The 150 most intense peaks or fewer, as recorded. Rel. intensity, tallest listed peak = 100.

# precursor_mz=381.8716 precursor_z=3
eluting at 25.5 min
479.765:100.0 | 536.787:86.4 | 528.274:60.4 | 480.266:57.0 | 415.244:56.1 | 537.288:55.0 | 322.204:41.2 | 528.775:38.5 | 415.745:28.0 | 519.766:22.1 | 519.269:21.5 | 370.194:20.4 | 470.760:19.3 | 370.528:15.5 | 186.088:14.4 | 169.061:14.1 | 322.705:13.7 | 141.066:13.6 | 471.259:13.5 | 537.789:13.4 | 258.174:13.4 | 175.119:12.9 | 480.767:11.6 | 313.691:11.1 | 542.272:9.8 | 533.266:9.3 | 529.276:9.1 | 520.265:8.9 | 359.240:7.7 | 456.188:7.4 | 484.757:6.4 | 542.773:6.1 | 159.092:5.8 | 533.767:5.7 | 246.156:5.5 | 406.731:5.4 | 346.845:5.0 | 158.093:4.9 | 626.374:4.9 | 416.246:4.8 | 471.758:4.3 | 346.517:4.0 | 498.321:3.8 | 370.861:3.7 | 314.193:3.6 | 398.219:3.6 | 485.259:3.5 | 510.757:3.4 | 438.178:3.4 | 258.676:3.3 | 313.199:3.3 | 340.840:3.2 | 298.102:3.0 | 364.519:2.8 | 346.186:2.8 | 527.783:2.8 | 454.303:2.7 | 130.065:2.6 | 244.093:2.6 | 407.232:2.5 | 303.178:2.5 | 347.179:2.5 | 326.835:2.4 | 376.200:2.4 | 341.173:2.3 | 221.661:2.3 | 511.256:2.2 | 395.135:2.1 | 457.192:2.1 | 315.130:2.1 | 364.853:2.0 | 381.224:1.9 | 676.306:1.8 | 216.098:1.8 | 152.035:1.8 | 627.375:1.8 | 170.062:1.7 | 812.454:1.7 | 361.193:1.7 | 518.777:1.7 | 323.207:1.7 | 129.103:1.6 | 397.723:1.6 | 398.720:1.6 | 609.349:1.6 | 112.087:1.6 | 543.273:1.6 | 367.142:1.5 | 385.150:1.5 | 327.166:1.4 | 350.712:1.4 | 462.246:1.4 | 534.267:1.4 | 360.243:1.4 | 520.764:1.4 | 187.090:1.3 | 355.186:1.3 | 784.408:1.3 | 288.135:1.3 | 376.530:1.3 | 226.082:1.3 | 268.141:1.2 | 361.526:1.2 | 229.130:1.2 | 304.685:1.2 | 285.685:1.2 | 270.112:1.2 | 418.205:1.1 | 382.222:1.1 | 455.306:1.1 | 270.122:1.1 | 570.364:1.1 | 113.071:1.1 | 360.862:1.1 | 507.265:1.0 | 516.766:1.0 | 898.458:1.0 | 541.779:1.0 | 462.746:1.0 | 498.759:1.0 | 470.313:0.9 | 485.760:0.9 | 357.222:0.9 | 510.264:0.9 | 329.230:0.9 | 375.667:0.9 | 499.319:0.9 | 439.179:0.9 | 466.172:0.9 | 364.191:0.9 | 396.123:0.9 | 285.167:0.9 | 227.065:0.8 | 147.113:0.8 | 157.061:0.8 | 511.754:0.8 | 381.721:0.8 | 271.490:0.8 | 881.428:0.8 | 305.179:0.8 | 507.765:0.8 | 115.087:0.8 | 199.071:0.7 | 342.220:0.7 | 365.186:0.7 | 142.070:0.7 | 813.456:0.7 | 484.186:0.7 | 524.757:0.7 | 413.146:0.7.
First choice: ANEWQRLAR
Confidence: very strong
PTMs: none | Elemental formula: C49H78N18O14 | Theoretical neutral mass: 1142.5945 Da | Bond coverage: 8 of 8 | Order taken from the database: none
What each peak is:
112.087: Imm-R-NH3
158.093: a2
159.092: Imm-W
169.061: b2-NH3
175.119: y1
186.088: b2
187.090: b2 isotope
216.098: int. NE-CO
226.082: int. NE-H2O
229.130: y2-NH3
244.093: int. NE
246.156: y2
258.174: y4++
258.676: y4++ isotope
285.167: int. QR
298.102: b3-NH3
313.691: y5-NH3++
314.193: y5-NH3++ isotope
315.130: b3
322.204: y5++
322.705: y5++ isotope
323.207: y5++ 2nd isotope
359.240: y3
360.243: y3 isotope
376.200: precursor-NH3+++
376.530: precursor-NH3+++ isotope
406.731: y6-NH3++
407.232: y6-NH3++ isotope
415.244: y6++
415.745: y6++ isotope
416.246: y6++ 2nd isotope
470.760: y7-H2O++
471.259: y7-H2O++ isotope
471.758: y7-H2O++ 2nd isotope
479.765: y7++
480.266: y7++ isotope
480.767: y7++ 2nd isotope
484.186: b4-NH3
527.783: y8-H2O++
528.274: y8-NH3++
528.775: y8-NH3++ isotope
529.276: y8-NH3++ 2nd isotope
536.787: y8++
537.288: y8++ isotope
537.789: y8++ 2nd isotope
626.374: y5-NH3
627.375: y5-NH3 isotope
812.454: y6-NH3
813.456: y6-NH3 isotope
881.428: b7-NH3
898.458: b7

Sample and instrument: The sample: run type: standard. Fragmentation was carried out by HCD. Origin: chemical peptide synthesis.